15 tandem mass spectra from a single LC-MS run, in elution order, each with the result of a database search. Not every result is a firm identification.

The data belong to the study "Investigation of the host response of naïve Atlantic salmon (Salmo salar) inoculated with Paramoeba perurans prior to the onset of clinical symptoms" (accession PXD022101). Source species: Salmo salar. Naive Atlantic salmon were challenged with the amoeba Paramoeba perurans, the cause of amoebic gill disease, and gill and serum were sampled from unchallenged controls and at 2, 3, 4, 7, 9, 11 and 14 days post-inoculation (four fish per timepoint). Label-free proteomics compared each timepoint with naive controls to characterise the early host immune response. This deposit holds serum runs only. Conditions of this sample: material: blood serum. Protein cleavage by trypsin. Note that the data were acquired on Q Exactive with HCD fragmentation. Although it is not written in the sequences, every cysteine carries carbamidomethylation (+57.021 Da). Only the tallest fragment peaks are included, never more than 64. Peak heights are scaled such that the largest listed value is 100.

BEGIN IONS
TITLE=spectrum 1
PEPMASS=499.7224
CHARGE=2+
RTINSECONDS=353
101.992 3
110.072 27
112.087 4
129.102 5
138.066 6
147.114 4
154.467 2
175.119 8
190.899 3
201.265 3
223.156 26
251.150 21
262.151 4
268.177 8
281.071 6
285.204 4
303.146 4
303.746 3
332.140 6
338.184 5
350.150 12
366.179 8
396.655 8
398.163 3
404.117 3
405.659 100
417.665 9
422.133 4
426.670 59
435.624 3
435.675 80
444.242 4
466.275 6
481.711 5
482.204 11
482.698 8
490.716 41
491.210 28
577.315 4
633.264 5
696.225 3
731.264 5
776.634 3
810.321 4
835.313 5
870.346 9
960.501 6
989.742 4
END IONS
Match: HIDEYRK plus a calcium ion in place of two protons (+37.947 Da), site not determined
Assignment confidence: 0.90
Precursor neutral mass: 997.430 Da
Ions assigned:
- 426.670: b6^2+
- 490.716: precursor-H2O^2+
- 491.210: precursor-NH3^2+
- 110.072: H immonium
- 223.156: a2
- 251.150: b2
- 417.665: b6-H2O^2+
- 366.179: b3
- 466.275: y3
- 731.264: y5-NH3
- 338.184: a3
- 633.264: y4
- 835.313: b6-NH3
- 129.102: y1-H2O
- 285.204: y2-H2O
- 147.114: y1
- 112.087: R-NH3 immonium
- 696.225: b5

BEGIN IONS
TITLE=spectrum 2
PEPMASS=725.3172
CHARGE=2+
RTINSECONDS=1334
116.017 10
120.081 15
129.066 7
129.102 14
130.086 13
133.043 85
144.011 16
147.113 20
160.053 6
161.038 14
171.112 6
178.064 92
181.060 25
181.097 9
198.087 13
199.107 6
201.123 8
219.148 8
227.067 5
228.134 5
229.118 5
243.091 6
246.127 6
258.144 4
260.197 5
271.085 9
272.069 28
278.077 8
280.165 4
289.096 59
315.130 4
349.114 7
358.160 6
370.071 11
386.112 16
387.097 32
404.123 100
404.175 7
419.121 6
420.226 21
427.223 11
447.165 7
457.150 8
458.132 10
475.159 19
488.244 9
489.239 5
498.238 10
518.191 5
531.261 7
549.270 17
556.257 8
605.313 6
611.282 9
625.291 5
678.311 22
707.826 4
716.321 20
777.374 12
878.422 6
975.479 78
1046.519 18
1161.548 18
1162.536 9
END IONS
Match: CQDAPTVEECIK
Assignment confidence: 0.99
Molecular formula: C58H96N16O23S2 | Backbone bonds with an ion: 10 of 11 | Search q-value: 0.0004 | Precursor neutral mass: 1448.620 Da | Cleavage: one end was not made by the enzyme
Ions assigned:
- 404.123: b3
- 133.043: a1
- 975.479: y8
- 289.096: b2
- 387.097: b3-NH3
- 272.069: b2-NH3
- 678.311: y5
- 420.226: y3
- 147.113: y1
- 716.321: precursor-H2O^2+
- 475.159: b4
- 1161.548: y10
- 1046.519: y9
- 549.270: y4
- 386.112: b3-H2O
- 129.102: y1-H2O
- 130.086: y1-NH3
- 777.374: y6
- 458.132: b4-NH3
- 181.097: PT-H2O internal
- 488.244: y8^2+
- 271.085: b2-H2O
- 457.150: b4-H2O
- 556.257: PTVEE internal
- 201.123: TV internal
- 447.165: a4
- 531.261: y4-H2O
- 878.422: y7
- 358.160: VEE internal
- 199.107: PT internal
- 171.112: PT-CO internal
- 419.121: EEC internal
- 518.191: VEEC internal
- 260.197: y2
- 229.118: VE internal
- 315.130: QDA internal

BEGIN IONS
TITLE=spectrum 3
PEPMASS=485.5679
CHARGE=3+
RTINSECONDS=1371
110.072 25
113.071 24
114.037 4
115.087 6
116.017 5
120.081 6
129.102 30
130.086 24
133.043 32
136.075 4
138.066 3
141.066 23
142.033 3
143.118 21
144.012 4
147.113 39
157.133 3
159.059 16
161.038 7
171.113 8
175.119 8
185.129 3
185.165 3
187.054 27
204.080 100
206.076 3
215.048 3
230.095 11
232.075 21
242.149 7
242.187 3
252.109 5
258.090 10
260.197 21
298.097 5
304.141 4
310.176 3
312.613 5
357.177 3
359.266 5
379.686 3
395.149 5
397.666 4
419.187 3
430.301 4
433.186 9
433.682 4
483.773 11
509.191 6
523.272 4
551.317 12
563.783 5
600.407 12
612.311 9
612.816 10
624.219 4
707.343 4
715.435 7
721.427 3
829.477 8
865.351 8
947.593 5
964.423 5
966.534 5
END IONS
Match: CAPCHNN[Deamidated]GLAVLK
Assignment confidence: 0.98
Molecular formula: C60H99N19O19S2 | Backbone bonds with an ion: 10 of 12 | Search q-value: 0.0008 | Protein: Complement component C8 beta chain (c8b, A0A1S3R506) | Protein positions: 1156-1168 | Precursor neutral mass: 1453.682 Da
Ions assigned:
- 204.080: a2
- 147.113: y1
- 133.043: a1
- 129.102: y1-H2O
- 110.072: H immonium
- 130.086: y1-NH3
- 232.075: b2
- 143.118: GL-CO internal
- 260.197: y2
- 600.407: y6
- 483.773: y9^2+
- 230.095: PC-CO internal
- 258.090: PC internal
- 612.816: y11^2+ iso1
- 612.311: y11^2+
- 171.113: GL internal
- 829.477: y8
- 242.149: GLA internal
- 715.435: y7
- 509.191: PCHN internal
- 298.097: CH internal
- 395.149: PCH internal
- 563.783: y10^2+
- 252.109: HN internal
- 359.266: y3
- 966.534: y9
- 430.301: y4
- 624.219: PCHNN[Deamidated] internal
- 242.187: y2-H2O
- 185.129: LA internal
- 157.133: LA-CO internal
- 357.177: N[Deamidated]GLA internal

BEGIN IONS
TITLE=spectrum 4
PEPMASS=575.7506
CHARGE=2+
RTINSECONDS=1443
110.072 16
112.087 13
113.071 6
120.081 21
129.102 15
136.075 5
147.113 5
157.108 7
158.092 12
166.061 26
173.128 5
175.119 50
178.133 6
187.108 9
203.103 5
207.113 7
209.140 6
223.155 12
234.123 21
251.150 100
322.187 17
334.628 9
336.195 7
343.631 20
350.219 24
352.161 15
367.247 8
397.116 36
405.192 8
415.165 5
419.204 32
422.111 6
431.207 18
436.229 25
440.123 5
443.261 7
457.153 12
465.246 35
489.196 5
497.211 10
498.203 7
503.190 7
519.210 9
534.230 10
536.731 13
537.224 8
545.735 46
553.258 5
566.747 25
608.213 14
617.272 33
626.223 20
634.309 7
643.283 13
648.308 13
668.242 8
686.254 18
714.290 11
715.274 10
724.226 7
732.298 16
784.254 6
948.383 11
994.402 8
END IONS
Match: LHVDPDNFR with a calcium ion in place of two protons (+37.947 Da); the site is not settled
Assignment confidence: 0.90
Precursor neutral mass: 1149.487 Da
Ions assigned:
- 251.150: b2
- 175.119: y1
- 465.246: b4
- 419.204: y3-NH3
- 436.229: y3
- 566.747: precursor-H2O^2+
- 350.219: b3
- 120.081: F immonium
- 343.631: y5^2+
- 686.254: y5
- 322.187: y2
- 110.072: H immonium
- 352.161: HVD internal
- 112.087: R-NH3 immonium
- 158.092: y1-NH3
- 223.155: a2
- 715.274: b6
- 334.628: y5-H2O^2+
- 519.210: y8^2+
- 668.242: y5-H2O
- 157.108: y1-H2O
- 784.254: y6-NH3
- 415.165: b7^2+

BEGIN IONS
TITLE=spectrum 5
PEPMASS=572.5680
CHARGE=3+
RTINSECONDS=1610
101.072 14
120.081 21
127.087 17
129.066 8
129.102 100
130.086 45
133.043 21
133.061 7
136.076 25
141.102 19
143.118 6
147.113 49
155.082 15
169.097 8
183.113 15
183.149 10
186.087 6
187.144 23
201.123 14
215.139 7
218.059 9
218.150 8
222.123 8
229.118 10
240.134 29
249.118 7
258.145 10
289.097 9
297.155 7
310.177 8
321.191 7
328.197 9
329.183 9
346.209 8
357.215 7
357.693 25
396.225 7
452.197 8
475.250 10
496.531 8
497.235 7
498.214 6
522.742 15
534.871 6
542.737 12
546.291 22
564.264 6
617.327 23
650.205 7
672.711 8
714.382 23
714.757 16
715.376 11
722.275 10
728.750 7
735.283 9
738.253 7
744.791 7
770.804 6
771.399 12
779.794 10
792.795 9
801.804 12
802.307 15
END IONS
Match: IDCQDAPTVEECIK with a calcium ion in place of two protons (+37.947 Da); the site is not settled
Assignment confidence: 0.30
Close rivals: other, probability 0.70
Precursor neutral mass: 1714.682 Da
Ions assigned:
- 129.102: y1-H2O
- 147.113: y1
- 130.086: y1-NH3
- 133.043: C(cam) immonium
- 802.307: y13^2+ iso1
- 201.123: a2
- 101.072: Q immonium
- 542.737: y9^2+
- 801.804: y13^2+
- 229.118: b2
- 735.283: y12-H2O^2+
- 792.795: y13-H2O^2+
- 496.531: y12^3+
- 498.214: y8-H2O^2+
- 534.871: y13^3+

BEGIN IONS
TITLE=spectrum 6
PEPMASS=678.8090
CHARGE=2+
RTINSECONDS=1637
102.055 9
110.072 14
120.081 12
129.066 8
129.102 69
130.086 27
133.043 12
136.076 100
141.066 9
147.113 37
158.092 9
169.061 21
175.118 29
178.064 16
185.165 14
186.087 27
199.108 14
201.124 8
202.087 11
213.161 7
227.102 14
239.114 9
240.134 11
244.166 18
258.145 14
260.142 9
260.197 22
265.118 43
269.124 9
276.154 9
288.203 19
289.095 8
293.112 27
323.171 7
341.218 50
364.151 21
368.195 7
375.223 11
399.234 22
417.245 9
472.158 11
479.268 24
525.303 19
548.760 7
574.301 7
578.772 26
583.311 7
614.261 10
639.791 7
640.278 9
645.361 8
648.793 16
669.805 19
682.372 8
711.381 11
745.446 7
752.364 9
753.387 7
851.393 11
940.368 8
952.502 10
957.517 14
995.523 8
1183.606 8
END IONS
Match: AEVMKDVEELR + a calcium ion in place of two protons (+37.947 Da) (site open)
Assignment confidence: 0.40
Close rivals: other, probability 0.60
Precursor neutral mass: 1355.603 Da
Ions assigned:
- 175.118: y1
- 578.772: y9^2+
- 399.234: y3-H2O
- 669.805: precursor-H2O^2+
- 288.203: y2
- 417.245: y3
- 158.092: y1-NH3
- 102.055: E immonium
- 940.368: b8
- 645.361: y5

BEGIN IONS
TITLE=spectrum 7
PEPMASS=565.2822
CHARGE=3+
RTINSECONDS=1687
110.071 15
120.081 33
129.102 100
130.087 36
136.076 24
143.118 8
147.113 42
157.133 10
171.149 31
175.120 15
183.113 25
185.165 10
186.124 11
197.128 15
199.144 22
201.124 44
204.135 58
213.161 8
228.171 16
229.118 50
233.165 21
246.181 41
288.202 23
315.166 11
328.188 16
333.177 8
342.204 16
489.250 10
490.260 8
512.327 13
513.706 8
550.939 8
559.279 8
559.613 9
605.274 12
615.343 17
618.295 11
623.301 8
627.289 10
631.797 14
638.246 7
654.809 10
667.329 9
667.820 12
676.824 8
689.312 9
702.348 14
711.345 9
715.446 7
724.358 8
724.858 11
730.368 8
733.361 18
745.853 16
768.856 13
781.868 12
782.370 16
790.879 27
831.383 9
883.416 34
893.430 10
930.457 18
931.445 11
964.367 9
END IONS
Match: IDLVVKPGTDEGVEGK plus a calcium ion in place of two protons (+37.947 Da), site not determined
Assignment confidence: 0.90
Precursor neutral mass: 1692.825 Da
Ions assigned:
- 129.102: y1-H2O
- 204.135: y2
- 229.118: b2
- 201.124: a2
- 147.113: y1
- 130.087: y1-NH3
- 790.879: y15^2+
- 733.361: y14^2+
- 342.204: b3
- 328.188: DLV internal
- 745.853: b14^2+
- 782.370: y15-NH3^2+
- 631.797: b12^2+
- 667.820: y13-H2O^2+
- 781.868: y15-H2O^2+
- 186.124: y2-H2O
- 724.858: y14-NH3^2+
- 315.166: y3-H2O
- 627.289: y12^2+
- 559.613: precursor-NH3^3+
- 676.824: y13^2+
- 513.706: y10^2+
- 559.279: precursor-H2O^3+
- 724.358: y14-H2O^2+
- 333.177: y3
- 638.246: y6-H2O

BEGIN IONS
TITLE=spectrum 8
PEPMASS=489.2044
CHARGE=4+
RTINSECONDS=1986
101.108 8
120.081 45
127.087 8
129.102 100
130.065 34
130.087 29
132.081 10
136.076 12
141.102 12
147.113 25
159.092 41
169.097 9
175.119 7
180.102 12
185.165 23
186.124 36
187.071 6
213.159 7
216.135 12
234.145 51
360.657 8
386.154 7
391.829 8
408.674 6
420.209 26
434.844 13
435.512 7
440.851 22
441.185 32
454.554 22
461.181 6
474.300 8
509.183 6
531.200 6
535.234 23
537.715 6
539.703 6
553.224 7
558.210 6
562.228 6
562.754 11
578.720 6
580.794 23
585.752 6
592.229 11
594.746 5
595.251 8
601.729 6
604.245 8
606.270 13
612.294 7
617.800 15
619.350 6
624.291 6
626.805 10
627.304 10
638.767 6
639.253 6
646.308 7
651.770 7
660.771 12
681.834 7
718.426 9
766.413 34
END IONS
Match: unidentified
Precursor neutral mass: 1952.788 Da

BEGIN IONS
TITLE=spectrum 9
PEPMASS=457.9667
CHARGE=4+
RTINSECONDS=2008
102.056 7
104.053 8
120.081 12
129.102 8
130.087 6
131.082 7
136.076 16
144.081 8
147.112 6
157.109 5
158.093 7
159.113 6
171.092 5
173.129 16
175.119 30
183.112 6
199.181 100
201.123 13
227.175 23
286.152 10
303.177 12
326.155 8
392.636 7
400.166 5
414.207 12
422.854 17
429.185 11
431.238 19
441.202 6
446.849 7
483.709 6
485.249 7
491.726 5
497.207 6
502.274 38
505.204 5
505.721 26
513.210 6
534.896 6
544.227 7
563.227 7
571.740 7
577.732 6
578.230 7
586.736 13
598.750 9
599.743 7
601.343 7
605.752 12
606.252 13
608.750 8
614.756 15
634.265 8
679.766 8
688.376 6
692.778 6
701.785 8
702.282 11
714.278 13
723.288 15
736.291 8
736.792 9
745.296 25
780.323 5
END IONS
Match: IILSADETEMSVAQQR plus a calcium ion in place of two protons (+37.947 Da), site not determined
Assignment confidence: 0.90
Protein: Leucine-rich repeat-containing protein DDB_G0290503 isoform X1 (LOC106569441, A0ABM3CUI0) | Protein positions: 2152-2167 | Precursor neutral mass: 1827.838 Da
Ions assigned:
- 199.181: a2
- 502.274: y4
- 175.119: y1
- 745.296: y13^2+
- 227.175: b2
- 431.238: y3
- 173.129: LS-CO internal
- 201.123: LS internal
- 303.177: y2
- 414.207: y3-NH3
- 702.282: y12^2+ iso1
- 286.152: y2-NH3
- 736.792: y13-NH3^2+
- 701.785: y12^2+
- 104.053: M immonium
- 736.291: y13-H2O^2+
- 608.750: y10^2+
- 158.093: y1-NH3
- 102.056: E immonium
- 485.249: y4-NH3
- 544.227: y9^2+
- 601.343: y5
- 599.743: y10-H2O^2+
- 692.778: y12-H2O^2+
- 183.112: LS-H2O internal
- 688.376: y6
- 157.109: y1-H2O

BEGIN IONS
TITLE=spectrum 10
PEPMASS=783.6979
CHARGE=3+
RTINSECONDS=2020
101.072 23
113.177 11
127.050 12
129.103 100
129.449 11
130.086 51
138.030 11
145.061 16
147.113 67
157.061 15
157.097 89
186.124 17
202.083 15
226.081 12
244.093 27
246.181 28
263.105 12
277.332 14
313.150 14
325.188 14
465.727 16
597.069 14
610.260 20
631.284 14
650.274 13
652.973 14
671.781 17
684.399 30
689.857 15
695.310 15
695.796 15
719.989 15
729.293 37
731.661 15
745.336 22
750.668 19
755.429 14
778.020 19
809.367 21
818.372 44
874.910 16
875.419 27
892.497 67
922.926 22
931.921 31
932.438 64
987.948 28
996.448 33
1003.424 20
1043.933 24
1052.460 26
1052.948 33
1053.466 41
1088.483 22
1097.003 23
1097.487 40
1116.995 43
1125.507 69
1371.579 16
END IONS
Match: VGSNENIFVESQDHAGGPLNVK + a calcium ion in place of two protons (+37.947 Da) (site open)
Assignment confidence: 0.90
Precursor neutral mass: 2348.072 Da
Ions assigned:
- 129.103: a2
- 157.097: b2
- 1125.507: y21^2+
- 147.113: y1
- 892.497: y9
- 130.086: y1-NH3
- 818.372: y15^2+
- 1116.995: y21-NH3^2+
- 1053.466: y19^2+
- 996.448: y18^2+
- 931.921: y17^2+
- 684.399: y7
- 246.181: y2
- 987.948: y18-NH3^2+
- 875.419: y16^2+ iso1
- 244.093: NE internal
- 1052.460: b20^2+
- 1043.933: b20-NH3^2+
- 1097.003: y20^2+
- 101.072: Q immonium
- 922.926: y17-H2O^2+
- 1088.483: y20-NH3^2+
- 809.367: y15-H2O^2+
- 778.020: precursor-NH3^3+
- 750.668: y21^3+
- 145.061: GS internal
- 874.910: y16^2+
- 1371.579: y13-H2O
- 731.661: y20^3+
- 695.310: y13^2+
- 202.083: SN internal
- 325.188: PLN internal
- 755.429: y8
- 127.050: GS-H2O internal
- 226.081: NE-H2O internal

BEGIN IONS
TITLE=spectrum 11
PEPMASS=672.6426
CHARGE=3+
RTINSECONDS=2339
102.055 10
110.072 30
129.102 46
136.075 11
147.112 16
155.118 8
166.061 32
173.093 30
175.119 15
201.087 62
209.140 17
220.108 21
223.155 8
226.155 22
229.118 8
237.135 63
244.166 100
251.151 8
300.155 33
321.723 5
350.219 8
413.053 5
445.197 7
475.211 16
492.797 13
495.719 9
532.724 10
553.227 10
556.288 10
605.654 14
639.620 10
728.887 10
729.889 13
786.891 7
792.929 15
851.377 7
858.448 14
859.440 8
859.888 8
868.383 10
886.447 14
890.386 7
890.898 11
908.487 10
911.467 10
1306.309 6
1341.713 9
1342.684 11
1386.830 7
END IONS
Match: VHLDAITSDDAGNIYAFR plus a calcium ion in place of two protons (+37.947 Da), site not determined
Assignment confidence: 0.40
Close rivals: other, probability 0.60
Precursor neutral mass: 2014.906 Da
Ions assigned:
- 237.135: b2
- 300.155: LDA internal
- 110.072: H immonium
- 209.140: a2
- 175.119: y1
- 136.075: Y immonium
- 911.467: y8
- 639.620: y17^3+
- 553.227: b10^2+
- 532.724: y9^2+
- 556.288: y4
- 350.219: b3
- 890.386: y16^2+

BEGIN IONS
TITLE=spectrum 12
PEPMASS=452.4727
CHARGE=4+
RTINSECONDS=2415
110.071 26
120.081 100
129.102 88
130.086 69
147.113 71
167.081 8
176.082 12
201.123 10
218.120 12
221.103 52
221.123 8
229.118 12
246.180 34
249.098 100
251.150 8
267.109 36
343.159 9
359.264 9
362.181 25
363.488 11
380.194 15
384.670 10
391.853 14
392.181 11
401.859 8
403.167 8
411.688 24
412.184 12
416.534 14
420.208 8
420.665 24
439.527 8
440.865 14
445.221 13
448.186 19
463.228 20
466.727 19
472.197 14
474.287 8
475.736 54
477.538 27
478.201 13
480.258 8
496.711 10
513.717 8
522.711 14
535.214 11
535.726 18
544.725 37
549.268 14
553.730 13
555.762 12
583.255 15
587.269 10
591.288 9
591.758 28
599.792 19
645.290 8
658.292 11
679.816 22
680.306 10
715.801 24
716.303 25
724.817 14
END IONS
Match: none found
Precursor neutral mass: 1805.862 Da

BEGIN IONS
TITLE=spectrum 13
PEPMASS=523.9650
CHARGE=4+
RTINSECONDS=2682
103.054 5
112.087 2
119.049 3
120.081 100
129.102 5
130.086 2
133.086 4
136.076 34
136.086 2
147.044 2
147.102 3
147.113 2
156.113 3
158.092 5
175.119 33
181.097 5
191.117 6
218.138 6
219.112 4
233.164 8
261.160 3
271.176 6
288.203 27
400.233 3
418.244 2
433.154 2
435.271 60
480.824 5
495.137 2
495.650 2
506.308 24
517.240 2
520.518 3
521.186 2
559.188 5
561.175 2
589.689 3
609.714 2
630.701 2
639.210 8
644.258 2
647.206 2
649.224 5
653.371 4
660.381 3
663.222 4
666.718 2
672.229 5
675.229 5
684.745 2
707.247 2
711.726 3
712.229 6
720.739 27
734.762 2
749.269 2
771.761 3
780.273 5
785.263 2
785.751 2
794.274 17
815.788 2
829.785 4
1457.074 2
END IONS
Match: YCKPMCNEGFDFAFLR plus a calcium ion in place of two protons (+37.947 Da), site not determined
Assignment confidence: 0.90
Protein: Uncharacterized protein si:ch1073-126c3.2 (si:ch1073-126c3.2, A0A1S3SDM0) | Protein positions: 119-134 | Precursor neutral mass: 2091.831 Da
Ions assigned:
- 120.081: F immonium
- 435.271: y3
- 136.076: Y immonium
- 175.119: y1
- 288.203: y2
- 720.739: b11^2+
- 506.308: y4
- 794.274: b12^2+
- 233.164: FL-CO internal
- 271.176: y2-NH3
- 218.138: y3^2+
- 712.229: b11-NH3^2+
- 191.117: FA-CO internal
- 158.092: y1-NH3
- 829.785: b13^2+
- 663.222: b10^2+
- 219.112: FA internal
- 653.371: y5
- 589.689: b9^2+
- 711.726: b11-H2O^2+
- 261.160: FL internal
- 112.087: R-NH3 immonium
- 785.751: b12-NH3^2+
- 785.263: b12-H2O^2+
- 561.175: b8^2+
- 418.244: y3-NH3

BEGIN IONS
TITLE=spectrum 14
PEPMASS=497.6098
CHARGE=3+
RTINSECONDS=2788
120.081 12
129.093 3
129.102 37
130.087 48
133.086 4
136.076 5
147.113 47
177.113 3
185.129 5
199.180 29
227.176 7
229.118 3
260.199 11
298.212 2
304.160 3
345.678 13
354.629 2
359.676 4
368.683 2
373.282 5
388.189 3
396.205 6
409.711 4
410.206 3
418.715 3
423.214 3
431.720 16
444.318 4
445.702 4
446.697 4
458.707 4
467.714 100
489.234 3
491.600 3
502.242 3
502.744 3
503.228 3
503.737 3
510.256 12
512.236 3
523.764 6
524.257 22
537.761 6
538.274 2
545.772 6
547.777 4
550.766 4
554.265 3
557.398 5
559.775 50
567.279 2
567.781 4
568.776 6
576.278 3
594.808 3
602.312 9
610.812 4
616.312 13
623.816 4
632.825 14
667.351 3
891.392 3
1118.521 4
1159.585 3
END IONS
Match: LILGPGETDIALLK + a calcium ion in place of two protons (+37.947 Da) (site open)
Assignment confidence: 0.90
Protein: Plasminogen (LOC106571394, A0A1S3MAB2) | Protein positions: 652-665 | Precursor neutral mass: 1489.808 Da
Ions assigned:
- 130.087: y1-NH3
- 147.113: y1
- 129.102: y1-H2O
- 199.180: a2
- 632.825: y12^2+
- 260.199: y2
- 227.176: b2
- 373.282: y3
- 557.398: y5
- 567.781: y11-NH3^2+
- 1118.521: b11
- 444.318: y4
- 547.777: y10^2+
- 623.816: y12-H2O^2+
- 491.600: precursor-H2O^3+
- 576.278: y11^2+
- 298.212: IAL internal
- 567.279: y11-H2O^2+

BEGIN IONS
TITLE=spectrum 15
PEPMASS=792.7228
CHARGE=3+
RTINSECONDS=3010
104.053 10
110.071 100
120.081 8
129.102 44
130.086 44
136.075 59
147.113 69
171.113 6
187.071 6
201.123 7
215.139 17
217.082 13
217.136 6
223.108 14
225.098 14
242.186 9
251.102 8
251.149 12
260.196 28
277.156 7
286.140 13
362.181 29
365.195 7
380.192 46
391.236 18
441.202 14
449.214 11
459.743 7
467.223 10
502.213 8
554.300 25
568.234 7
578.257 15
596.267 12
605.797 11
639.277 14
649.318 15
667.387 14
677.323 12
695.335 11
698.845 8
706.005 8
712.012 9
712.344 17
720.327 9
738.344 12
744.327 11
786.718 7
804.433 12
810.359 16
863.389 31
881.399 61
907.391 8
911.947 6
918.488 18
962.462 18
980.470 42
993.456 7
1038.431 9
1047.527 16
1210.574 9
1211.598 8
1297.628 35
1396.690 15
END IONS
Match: ELHSEVDAVVSYENHLYMIK
Assignment confidence: 0.75
Close rivals: other, probability 0.25
Precursor neutral mass: 2375.147 Da
Ions assigned:
- 110.071: H immonium
- 147.113: y1
- 881.399: b8
- 136.075: Y immonium
- 380.192: b3
- 129.102: y1-H2O
- 130.086: y1-NH3
- 980.470: b9
- 1297.628: y10
- 863.389: b8-H2O
- 362.181: b3-H2O
- 260.196: y2
- 554.300: y4
- 962.462: b9-H2O
- 391.236: y3
- 918.488: y7
- 712.344: y18^3+ iso1
- 215.139: a2
- 810.359: b7
- 1047.527: y8
- 649.318: y10^2+
- 1396.690: y11
- 578.257: b5-H2O
- 223.108: SY-CO internal
- 441.202: b8^2+
- 225.098: HS internal
- 667.387: y5
- 286.140: VDA internal
- 217.082: SE internal
- 596.267: b5
- 251.149: LH internal
- 677.323: b6-H2O
- 804.433: y6
- 449.214: b4-H2O
- 605.797: y9^2+
- 695.335: b6
- 467.223: b4
- 104.053: M immonium
- 712.012: y18^3+
- 1210.574: y9
- 242.186: y2-H2O
- 251.102: SY internal
- 698.845: y11^2+
- 786.718: precursor-H2O^3+
- 365.195: NHL internal
- 459.743: y7^2+
- 993.456: b17^2+
- 277.156: LY internal
- 171.113: AV internal
- 187.071: DA internal